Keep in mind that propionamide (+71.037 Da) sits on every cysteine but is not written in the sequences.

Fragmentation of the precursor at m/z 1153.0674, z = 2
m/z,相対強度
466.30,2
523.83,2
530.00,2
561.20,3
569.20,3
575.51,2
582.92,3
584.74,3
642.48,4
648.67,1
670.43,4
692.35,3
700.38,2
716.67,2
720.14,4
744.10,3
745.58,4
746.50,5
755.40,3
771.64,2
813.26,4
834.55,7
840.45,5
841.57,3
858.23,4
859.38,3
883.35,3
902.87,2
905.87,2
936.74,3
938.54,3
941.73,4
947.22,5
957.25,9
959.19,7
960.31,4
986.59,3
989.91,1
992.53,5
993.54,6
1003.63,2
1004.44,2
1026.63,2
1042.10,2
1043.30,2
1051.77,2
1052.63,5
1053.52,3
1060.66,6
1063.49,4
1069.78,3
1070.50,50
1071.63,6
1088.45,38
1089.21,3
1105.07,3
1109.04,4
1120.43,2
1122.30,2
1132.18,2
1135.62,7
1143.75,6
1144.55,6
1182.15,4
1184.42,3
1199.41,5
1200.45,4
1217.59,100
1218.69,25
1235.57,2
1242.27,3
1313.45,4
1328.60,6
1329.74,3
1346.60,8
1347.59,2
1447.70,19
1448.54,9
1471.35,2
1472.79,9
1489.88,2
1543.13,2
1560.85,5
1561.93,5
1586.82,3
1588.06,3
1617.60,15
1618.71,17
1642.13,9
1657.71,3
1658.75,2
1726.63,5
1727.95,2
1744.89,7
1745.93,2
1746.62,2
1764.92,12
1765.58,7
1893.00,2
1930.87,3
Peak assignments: y5 at 561.20; y8 at 834.55; y10 at 992.53; y11 at 1063.49; y13 at 1217.59; y14 at 1346.60; y15 at 1447.70; y16 at 1560.85; y17 at 1617.60; y18 at 1764.92; y21^2 at 1003.63; b8 at 745.58; b11 at 1088.45; b17 at 1586.82; b18 at 1657.71; b19 at 1744.89; y14-H2O at 1328.60; b7-H2O at 670.43; b9-H2O at 840.45; b11-H2O at 1070.50; a11 at 1060.66; b9-H2O 13C at 841.57; b11-H2O 13C at 1071.63; y13 13C at 1218.69; y14 13C at 1347.59; y15 13C at 1448.54; y16 13C at 1561.93; y17 13C at 1618.71; b18 13C at 1658.75; b19 13C at 1745.93
Best hit: GELLGAFGLTEPGAGTDASGQQTK (very strong)
Chemical formula: C98H157N27O37
Error: -1.4 ppm
Bond coverage: 13 of 23

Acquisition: The sample was sourced from Eubacterium maltosivorans. Experimental condition: material: cells; time: late exponential phase. The peptides result from digestion with trypsin. Acquired on LTQ Orbitrap with CID. Expect fragment mass errors of up to 0.5 m/z.